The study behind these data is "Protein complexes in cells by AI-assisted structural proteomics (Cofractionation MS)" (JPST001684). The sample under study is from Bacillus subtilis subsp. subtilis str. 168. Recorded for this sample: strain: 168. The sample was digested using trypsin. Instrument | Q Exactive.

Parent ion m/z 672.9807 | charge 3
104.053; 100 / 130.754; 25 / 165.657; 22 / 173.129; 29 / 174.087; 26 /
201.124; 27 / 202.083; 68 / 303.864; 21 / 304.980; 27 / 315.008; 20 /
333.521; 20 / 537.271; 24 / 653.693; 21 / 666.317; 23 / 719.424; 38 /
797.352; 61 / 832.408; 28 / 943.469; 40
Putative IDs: {"NSSTIDALSTMVMEGSM(ox)VK": 0.60, "none of these": 0.40}
Precursor neutral mass: 2015.920 Da
Interpreted peaks:
ion	m/z
y5	537.271
y6	666.317
y7	797.352
b2	202.083
a2	174.087
internal LS-CO	173.129
internal LS	201.124
imm(M)	104.053